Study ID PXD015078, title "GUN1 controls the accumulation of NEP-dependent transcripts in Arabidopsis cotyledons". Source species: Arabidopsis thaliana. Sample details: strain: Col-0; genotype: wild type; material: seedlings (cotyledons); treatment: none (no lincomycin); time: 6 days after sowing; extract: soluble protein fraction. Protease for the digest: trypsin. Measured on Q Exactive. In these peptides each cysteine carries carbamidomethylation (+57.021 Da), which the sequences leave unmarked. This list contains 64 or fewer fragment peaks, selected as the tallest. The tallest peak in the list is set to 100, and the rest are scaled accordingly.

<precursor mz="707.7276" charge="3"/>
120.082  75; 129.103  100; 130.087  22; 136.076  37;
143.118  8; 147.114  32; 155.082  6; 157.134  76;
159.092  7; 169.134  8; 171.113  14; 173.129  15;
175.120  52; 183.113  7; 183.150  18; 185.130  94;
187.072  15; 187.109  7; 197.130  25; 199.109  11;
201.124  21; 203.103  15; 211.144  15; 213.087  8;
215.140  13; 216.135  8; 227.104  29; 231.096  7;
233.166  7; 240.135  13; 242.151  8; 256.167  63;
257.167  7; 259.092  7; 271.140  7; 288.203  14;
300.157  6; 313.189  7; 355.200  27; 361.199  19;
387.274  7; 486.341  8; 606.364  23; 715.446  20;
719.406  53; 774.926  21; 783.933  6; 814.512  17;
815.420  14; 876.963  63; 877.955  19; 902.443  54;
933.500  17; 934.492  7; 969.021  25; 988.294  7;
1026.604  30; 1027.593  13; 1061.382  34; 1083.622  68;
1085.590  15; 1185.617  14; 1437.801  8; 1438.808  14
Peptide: ALALGEEPEKGPDVTQVLVR
How sure: 99%
Mods: none | Intensity explained: 57% | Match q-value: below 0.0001 | Order taken from the database: A1-L2, G5-E6, P8-E9, P12-D13, T15-Q16, L18-V19
Ions assigned:
143.118	int LG-CO
155.082	int GP
157.134	a2
171.113	int LG
173.129	int VT-CO
175.120	y1
183.113	int VT-H2O
185.130	b2
187.072	int GE
199.109	int EP-CO
201.124	int VT
213.087	int PD
227.104	int EP
242.151	int ALG
256.167	b3
259.092	int EE
300.157	int LGE
355.200	int PEK
387.274	y3
486.341	y4
606.364	y11++
715.446	y6
719.406	y13++
774.926	y14-H2O++
783.933	y14++
814.512	y7
876.963	y16++
933.500	y17++
969.021	y18++
1026.604	y9
1083.622	y10
1437.801	y13
1438.808	y13 isotope